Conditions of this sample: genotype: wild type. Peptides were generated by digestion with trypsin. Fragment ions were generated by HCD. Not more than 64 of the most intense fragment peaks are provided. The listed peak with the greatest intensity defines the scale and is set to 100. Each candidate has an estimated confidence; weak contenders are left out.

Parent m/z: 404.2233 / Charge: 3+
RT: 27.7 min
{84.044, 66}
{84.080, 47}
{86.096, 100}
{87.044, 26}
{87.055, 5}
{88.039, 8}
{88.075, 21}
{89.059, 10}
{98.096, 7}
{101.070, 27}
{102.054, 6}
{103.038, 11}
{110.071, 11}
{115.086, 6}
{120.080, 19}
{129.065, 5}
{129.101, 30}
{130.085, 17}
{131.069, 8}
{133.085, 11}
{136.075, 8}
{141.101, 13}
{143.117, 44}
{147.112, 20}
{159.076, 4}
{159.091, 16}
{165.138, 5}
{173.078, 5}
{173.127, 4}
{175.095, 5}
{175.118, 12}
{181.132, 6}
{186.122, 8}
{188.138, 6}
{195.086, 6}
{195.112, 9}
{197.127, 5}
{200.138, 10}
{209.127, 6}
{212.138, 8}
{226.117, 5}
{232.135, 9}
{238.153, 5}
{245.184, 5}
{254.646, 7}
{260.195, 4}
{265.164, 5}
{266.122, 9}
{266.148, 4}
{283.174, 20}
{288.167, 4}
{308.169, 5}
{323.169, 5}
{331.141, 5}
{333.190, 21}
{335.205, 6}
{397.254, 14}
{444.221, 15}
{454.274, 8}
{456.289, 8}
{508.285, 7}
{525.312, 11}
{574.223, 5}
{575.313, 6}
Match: [+57.0215]-KPPQQLEWK
Est. probability: 85%
Calculated mass: 1209.6506 Da; Cleavages seen: 6 of 8
What each peak is:
{84.044, 66} = Imm-E-H2O
{84.080, 47} = Imm-K-NH3
{86.096, 100} = Imm-L/I
{87.044, 26} = ?
{87.055, 5} = ?
{88.039, 8} = ?
{88.075, 21} = ?
{89.059, 10} = ?
{98.096, 7} = ?
{101.070, 27} = Imm-Q
{102.054, 6} = Imm-E
{103.038, 11} = ?
{110.071, 11} = ?
{115.086, 6} = ?
{120.080, 19} = ?
{129.065, 5} = ?
{129.101, 30} = y1-H2O
{130.085, 17} = y1-NH3
{131.069, 8} = ?
{133.085, 11} = b2-H2O++
{136.075, 8} = ?
{141.101, 13} = ?
{143.117, 44} = ?
{147.112, 20} = y1
{159.076, 4} = ?
{159.091, 16} = Imm-W
{165.138, 5} = ?
{173.078, 5} = ?
{173.127, 4} = ?
{175.095, 5} = ?
{175.118, 12} = ?
{181.132, 6} = ?
{186.122, 8} = b1
{188.138, 6} = ?
{195.086, 6} = ?
{195.112, 9} = ?
{197.127, 5} = ?
{200.138, 10} = ?
{209.127, 6} = ?
{212.138, 8} = ?
{226.117, 5} = ?
{232.135, 9} = ?
{238.153, 5} = ?
{245.184, 5} = ?
{254.646, 7} = b4++
{260.195, 4} = ?
{265.164, 5} = b2-H2O
{266.122, 9} = ?
{266.148, 4} = b2-NH3
{283.174, 20} = b2
{288.167, 4} = ?
{308.169, 5} = ?
{323.169, 5} = internal-PPQ
{331.141, 5} = ?
{333.190, 21} = y2
{335.205, 6} = ?
{397.254, 14} = ?
{444.221, 15} = y3-H2O
{454.274, 8} = ?
{456.289, 8} = ?
{508.285, 7} = b4
{525.312, 11} = ?
{574.223, 5} = ?
{575.313, 6} = y4